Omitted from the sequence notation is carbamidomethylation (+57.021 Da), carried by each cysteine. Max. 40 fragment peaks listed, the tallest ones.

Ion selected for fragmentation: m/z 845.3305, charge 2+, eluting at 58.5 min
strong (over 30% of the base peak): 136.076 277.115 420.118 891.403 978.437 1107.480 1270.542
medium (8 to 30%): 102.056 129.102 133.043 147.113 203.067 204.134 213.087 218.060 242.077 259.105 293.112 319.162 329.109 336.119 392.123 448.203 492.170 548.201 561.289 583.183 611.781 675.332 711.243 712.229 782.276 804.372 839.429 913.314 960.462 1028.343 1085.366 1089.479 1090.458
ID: DSGCYESSENLEN[Deamidated]GK - 99%
Formula: C66H100N18O32S
Monoisotopic mass: 1688.6472 Da
Precursor mass error: -0.4 ppm
Intensity explained: 76%
Source protein: SAM and SH3 domain-containing protein 1 (SASH1, O94885)
Protein's organism: Homo sapiens
Peak annotations: E immonium 102.056, y1-H2O 129.102, C(cam) immonium 133.043, Y immonium 136.076, y1 147.113, b2 203.067, y2 204.134, int. GC 218.060, b3-H2O 242.077, int. YE 293.112, y3 319.162, a4 392.123, b4 420.118, y4 448.203, y5 561.289, b5 583.183, y6 675.332, b6 712.229, y7 804.372, y8 891.403, y9 978.437, y10-H2O 1089.479, y10-NH3 1090.458, y10 1107.480, y11 1270.542

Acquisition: Source species: Homo sapiens. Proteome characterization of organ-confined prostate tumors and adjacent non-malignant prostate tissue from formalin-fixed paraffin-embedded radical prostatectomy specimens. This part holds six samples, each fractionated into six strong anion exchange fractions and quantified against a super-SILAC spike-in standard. Experimental condition: material: prostate tissue, FFPE radical prostatectomy; extract: whole cell protein extract, FASP digest; method: super-SILAC spike-in, SAX fractionation, Q Exactive. Protease used: trypsin. Frag. method: HCD.